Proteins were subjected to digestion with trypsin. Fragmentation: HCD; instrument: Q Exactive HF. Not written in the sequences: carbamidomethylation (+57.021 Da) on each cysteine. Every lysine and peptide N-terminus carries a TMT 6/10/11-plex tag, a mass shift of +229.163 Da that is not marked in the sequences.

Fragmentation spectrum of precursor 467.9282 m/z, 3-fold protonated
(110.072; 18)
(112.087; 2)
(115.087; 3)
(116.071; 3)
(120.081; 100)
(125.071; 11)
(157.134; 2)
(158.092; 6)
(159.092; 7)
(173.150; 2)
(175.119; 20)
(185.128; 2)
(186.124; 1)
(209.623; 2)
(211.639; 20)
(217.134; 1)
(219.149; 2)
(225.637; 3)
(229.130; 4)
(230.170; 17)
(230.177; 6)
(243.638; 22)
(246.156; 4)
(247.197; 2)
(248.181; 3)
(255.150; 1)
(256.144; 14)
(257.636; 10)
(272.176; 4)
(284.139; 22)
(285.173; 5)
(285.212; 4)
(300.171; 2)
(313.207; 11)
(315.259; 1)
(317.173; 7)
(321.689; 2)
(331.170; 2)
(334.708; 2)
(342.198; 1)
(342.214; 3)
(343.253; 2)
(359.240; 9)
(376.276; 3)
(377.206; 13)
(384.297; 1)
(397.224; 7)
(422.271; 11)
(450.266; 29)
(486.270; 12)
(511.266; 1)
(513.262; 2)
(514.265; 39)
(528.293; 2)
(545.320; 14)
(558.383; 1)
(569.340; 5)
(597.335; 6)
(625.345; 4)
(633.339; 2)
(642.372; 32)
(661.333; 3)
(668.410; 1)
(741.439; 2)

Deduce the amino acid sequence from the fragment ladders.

The 3+ precursor ion, m/z 467.9282, has neutral mass 1400.763 Da.

y series from the C-terminal end, starting value H2O + H+ (19.018):
y1 175.119: +156.101 = R
y2 246.156: +71.037 = A
y3 359.240: +113.084 = L/I
y4 545.320: +186.080 = W
y5 642.372: +97.052 = P
y6 741.439: +99.067 = V
Whole peptide (MH+) minus the last y ion: 660.33 = unidentified residues

The b ladder begins at 1.007 (a proton) and is read from the N-terminus:
b1 377.206: +376.199 = M(+15.99) with the terminal +229.16
b2 514.265: +137.059 = H
b3 661.333: +147.068 = F

Peptide: M[Oxidation]HFVPWLAR | calculated mass: 1400.759 Da. The steps do not tell L from I, so the letters chosen there are not shown by the ladders.

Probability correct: 0.99
Peak assignments:
H immonium: 110.072
R-NH3 immonium: 112.087
F immonium: 120.081
internal LA-CO: 157.134
y1-NH3: 158.092
W immonium: 159.092
y1: 175.119
internal LA: 185.128
y2-NH3: 229.130
cleaved tag: 230.170
y2: 246.156
internal PW-CO: 256.144
b2²⁺: 257.636
internal WL-CO: 272.176
internal PW: 284.139
internal WL: 300.171
y5²⁺: 321.689
b3²⁺: 331.170
y3-NH3: 342.214
y3: 359.240
b1: 377.206
internal PWL: 397.224
b2-CH4SO: 450.266
a2: 486.270
b6-H2O²⁺: 513.262
b2: 514.265
y4-NH3: 528.293
y4: 545.320
b3-CH4SO: 597.335
y5-NH3: 625.345
a3: 633.339
y5: 642.372
b3: 661.333
y6: 741.439